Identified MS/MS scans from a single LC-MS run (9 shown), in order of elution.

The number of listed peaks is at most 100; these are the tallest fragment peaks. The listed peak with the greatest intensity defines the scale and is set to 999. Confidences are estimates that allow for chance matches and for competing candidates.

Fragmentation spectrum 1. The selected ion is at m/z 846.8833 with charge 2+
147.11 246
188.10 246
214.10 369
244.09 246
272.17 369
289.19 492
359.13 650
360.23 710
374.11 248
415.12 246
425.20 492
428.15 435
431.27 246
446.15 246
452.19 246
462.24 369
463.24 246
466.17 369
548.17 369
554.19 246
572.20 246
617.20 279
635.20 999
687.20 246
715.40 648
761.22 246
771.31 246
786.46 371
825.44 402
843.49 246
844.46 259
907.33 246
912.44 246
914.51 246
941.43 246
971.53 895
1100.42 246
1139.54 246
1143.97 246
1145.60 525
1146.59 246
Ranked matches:
1. (+42.01)-M(+15.99)EGGDSSGAGAGGAVAAAAK [0.99]
Formula: C66H109N21O29S
Calculated monoisotopic mass: 1691.7421 Da
Mass error: +5.9 ppm
Matched intensity: 58%
Measured neutral mass: 1691.752 Da
Fragment matches:
y1: 147.11
y3: 289.19
y4: 360.23
y5: 431.27
y9: 715.40
y10: 786.46
y11: 843.49
y12: 914.51
y13: 971.53
y15: 1145.60
b5: 548.17
b6: 635.20
b10: 907.33
y3-NH3: 272.17
b4-H2O: 415.12
b6-H2O: 617.20
b8-H2O: 761.22
internal EGG: 244.09
internal EGGD: 359.13
y15 M+1: 1146.59

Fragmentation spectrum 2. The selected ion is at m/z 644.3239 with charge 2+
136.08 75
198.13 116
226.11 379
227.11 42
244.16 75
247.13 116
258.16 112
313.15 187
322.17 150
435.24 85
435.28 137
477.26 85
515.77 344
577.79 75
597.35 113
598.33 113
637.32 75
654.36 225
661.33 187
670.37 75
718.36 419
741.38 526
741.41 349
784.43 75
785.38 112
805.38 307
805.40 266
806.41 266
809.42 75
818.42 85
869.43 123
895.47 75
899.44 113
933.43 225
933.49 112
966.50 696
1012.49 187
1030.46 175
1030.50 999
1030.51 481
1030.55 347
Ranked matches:
1. GSLPQSGPEIM(+15.99)R [0.99]
Formula: C53H90N16O19S
Calculated monoisotopic mass: 1286.6289 Da
Mass error: +3.4 ppm
Matched intensity: 45%
Measured neutral mass: 1286.633 Da
Fragment matches:
y3: 435.24
y5: 661.33
y6: 718.36
y7: 805.38
y8: 933.43
y9: 1030.50
y9²⁺: 515.77
b10: 966.50
y2-CH4SO: 258.16
y6-CH4SO: 654.36
y9-H2O: 1012.49
internal PQS: 313.15

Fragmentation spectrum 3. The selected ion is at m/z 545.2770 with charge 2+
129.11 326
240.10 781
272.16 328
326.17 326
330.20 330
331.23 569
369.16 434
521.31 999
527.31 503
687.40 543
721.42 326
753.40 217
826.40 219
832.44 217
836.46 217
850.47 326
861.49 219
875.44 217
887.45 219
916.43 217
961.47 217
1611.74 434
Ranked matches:
1. (-17.03)-QQESISSVTK [0.90]
Formula: C45H76N12O19
Calculated monoisotopic mass: 1088.5350 Da
Mass error: +4.1 ppm
Matched intensity: 39%
Measured neutral mass: 1088.539 Da
Fragment matches:
y5: 521.31
y7: 721.42
y8: 850.47
b2: 240.10
y3-NH3: 330.20
y8-H2O: 832.44
y9-NH3: 961.47

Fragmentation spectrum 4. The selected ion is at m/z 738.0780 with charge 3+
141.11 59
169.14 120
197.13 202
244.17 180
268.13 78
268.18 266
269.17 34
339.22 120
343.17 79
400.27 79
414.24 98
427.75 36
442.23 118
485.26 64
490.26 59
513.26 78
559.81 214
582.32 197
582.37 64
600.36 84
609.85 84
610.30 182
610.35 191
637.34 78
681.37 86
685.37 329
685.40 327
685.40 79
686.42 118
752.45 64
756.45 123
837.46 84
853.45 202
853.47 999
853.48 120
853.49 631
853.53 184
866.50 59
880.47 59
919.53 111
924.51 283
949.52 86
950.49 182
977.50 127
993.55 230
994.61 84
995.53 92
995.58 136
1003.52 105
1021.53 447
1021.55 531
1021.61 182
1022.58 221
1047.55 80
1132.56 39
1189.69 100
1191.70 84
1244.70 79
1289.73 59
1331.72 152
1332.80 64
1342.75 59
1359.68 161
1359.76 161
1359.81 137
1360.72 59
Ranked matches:
1. LAQGPREPTAPVAAPAPSTGVPK [0.90]
Formula: C98H162N28O30
Calculated monoisotopic mass: 2211.2012 Da
Mass error: +5.0 ppm
Matched intensity: 30%
Measured neutral mass: 2211.212 Da
Fragment matches:
y2: 244.17
y4: 400.27
y7: 685.40
y8: 756.45
y9: 853.48
y10: 924.51
y11: 995.53
y13: 1191.70
b9: 950.49
b10: 1021.53
b11²⁺: 559.81
b14: 1359.76
y14-H2O: 1244.70
b10-H2O: 1003.52
b12-H2O²⁺: 600.36
b14-NH3: 1342.75
a10: 993.55
internal PSTG: 343.17
internal PSTGV: 442.23

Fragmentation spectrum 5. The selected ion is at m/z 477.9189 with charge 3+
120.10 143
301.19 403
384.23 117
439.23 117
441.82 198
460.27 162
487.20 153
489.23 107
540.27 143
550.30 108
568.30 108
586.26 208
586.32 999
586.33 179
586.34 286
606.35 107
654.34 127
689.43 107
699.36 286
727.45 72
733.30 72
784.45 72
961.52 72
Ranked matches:
1. VLEEDLFPSTPGK [0.90]
Formula: C65H102N14O22
Calculated monoisotopic mass: 1430.7293 Da
Mass error: +3.9 ppm
Matched intensity: 54%
Measured neutral mass: 1430.735 Da
Fragment matches:
y3: 301.19
y6: 586.32
y9: 961.52
b5: 586.26
b6: 699.36
y4-H2O: 384.23
y6-H2O: 568.30
internal LEED: 487.20

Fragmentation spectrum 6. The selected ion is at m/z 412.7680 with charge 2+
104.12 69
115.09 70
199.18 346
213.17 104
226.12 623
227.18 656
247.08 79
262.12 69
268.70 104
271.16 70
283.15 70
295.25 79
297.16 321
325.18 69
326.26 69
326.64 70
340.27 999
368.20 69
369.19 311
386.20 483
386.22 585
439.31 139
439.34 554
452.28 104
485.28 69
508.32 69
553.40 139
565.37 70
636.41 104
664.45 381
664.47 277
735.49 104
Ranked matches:
1. LLLVPQAA [0.99]
Formula: C39H69N9O10
Calculated monoisotopic mass: 823.5167 Da
Mass error: +5.7 ppm
Matched intensity: 69%
Measured neutral mass: 823.521 Da
Fragment matches:
y4: 386.22
y5: 485.28
b2: 227.18
b3: 340.27
b4: 439.34
b6: 664.45
b7: 735.49
y4-H2O: 368.20
y4-NH3: 369.19
a2: 199.18
internal PQ: 226.12
internal PQA: 297.16

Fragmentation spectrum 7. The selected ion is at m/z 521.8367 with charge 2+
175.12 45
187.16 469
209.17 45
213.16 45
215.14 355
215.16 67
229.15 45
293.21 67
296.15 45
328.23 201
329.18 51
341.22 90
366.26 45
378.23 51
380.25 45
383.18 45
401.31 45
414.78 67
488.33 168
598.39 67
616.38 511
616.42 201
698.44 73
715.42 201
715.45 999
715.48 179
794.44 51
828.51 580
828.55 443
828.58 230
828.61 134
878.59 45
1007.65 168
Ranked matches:
1. TLIVQSLLR [0.99]
Formula: C47H87N13O13
Calculated monoisotopic mass: 1041.6546 Da
Mass error: +4.0 ppm
Matched intensity: 55%
Measured neutral mass: 1041.659 Da
Fragment matches:
y1: 175.12
y4: 488.33
y5: 616.38
y6: 715.45
y7: 828.51
y7²⁺: 414.78
b2: 215.14
b3: 328.23
y5-H2O: 598.39
y6-NH3: 698.44
internal IV: 213.16
internal QSL: 329.18
internal IVQ: 341.22

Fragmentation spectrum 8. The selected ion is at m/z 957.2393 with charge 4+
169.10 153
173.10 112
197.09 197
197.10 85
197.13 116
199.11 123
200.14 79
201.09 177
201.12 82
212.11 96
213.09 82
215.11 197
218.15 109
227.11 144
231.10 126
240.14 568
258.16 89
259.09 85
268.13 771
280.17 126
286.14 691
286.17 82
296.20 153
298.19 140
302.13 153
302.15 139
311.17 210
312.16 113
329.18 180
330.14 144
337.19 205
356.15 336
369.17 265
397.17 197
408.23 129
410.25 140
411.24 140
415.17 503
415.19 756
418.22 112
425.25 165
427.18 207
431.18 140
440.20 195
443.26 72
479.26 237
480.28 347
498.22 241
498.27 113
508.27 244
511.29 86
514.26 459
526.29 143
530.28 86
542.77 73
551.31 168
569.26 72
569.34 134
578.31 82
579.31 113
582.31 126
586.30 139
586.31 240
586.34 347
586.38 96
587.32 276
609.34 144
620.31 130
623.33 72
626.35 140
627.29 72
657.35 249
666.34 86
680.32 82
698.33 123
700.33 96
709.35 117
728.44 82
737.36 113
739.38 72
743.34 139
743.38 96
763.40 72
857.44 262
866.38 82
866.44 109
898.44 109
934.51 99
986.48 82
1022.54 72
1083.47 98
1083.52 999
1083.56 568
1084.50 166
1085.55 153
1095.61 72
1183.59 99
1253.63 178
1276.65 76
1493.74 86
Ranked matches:
1. (+42.01)-ATAEVQTPTVVATEEAPVVETPAPAAAVPEEAAPAAEAK [0.90]
Formula: C167H269N41O61
Calculated monoisotopic mass: 3824.9208 Da
Mass error: +1.9 ppm
Matched intensity: 48%
Measured neutral mass: 3824.928 Da
Fragment matches:
y2: 218.15
y4: 418.22
y6: 586.31
y7: 657.35
y7²⁺: 329.18
y9: 857.44
y10: 986.48
y11: 1083.52
y13: 1253.63
y31²⁺: 1493.74
b2: 215.11
b3: 286.14
b4: 415.19
b5: 514.26
b7: 743.34
y2-H2O: 200.14
y2-NH3: 201.12
b2-H2O: 197.09
b3-H2O: 268.13
b4-H2O: 397.17
b10-H2O: 1022.54
internal APA: 240.14
internal TAE: 302.13
internal APAA: 311.17
internal PAPA: 337.19
internal EAAP: 369.17
internal PAPAA: 408.23
internal EEAP: 427.18
internal PAPAAA: 479.26
internal PEEAA: 498.22
internal PVVET: 526.29
internal PTVVAT: 569.34

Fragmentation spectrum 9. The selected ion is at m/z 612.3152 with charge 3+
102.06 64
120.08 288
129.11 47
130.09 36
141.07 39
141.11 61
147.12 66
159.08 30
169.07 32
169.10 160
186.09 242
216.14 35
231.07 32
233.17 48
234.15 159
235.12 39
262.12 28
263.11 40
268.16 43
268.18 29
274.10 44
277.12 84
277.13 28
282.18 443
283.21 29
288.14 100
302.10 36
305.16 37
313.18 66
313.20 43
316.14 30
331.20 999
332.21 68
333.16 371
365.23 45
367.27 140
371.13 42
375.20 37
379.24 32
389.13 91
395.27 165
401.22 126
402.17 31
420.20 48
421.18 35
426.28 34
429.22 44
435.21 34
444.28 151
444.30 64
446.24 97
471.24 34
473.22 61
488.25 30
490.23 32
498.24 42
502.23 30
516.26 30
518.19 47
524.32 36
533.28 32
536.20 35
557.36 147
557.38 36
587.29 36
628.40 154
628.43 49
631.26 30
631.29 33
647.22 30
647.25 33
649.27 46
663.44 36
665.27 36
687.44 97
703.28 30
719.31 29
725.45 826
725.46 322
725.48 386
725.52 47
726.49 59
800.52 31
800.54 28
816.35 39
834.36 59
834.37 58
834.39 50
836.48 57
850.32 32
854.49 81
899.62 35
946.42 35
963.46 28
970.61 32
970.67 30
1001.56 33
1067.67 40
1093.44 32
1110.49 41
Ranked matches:
1. ANFLSADDFEPALIPSK [0.99]
Formula: C84H127N19O27
Calculated monoisotopic mass: 1833.9149 Da
Mass error: +4.8 ppm
Matched intensity: 61%
Measured neutral mass: 1833.924 Da
Fragment matches:
y1: 147.12
y2: 234.15
y3: 331.20
y4: 444.28
y5: 557.36
y6: 628.40
y7: 725.45
y8: 854.49
y9: 1001.56
b2: 186.09
b3: 333.16
b4: 446.24
b5: 533.28
b7: 719.31
b8: 834.36
b10: 1110.49
y1-H2O: 129.11
y1-NH3: 130.09
y2-H2O: 216.14
y3-H2O: 313.18
y4-H2O: 426.28
y8-H2O: 836.48
b3-NH3: 316.14
b4-NH3: 429.22
b5-NH3: 516.26
b6-NH3: 587.29
b8-H2O: 816.35
b10-NH3: 1093.44
a3: 305.16
internal PA-CO: 141.11
internal SA: 159.08
internal PA: 169.10
internal NF: 262.12
internal DF: 263.11
internal SAD: 274.10
internal FE: 277.12
internal PAL: 282.18
internal ADD: 302.10
internal NFL: 375.20
internal SADD: 389.13
internal PALI: 395.27
y3 M+1: 332.21

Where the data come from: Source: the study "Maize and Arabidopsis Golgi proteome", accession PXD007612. Species in the dataset: Arabidopsis thaliana and Zea mays. Sucrose-gradient flotation centrifugation of membranes, optional free-flow electrophoresis fractionation, acetone precipitation, overnight trypsin digestion; nanoLC on C18 ChromXP trap and analytical columns (120 min) coupled to a TripleTOF 5600 plus. The digest was prepared with trypsin. The instrument was TripleTOF 5600.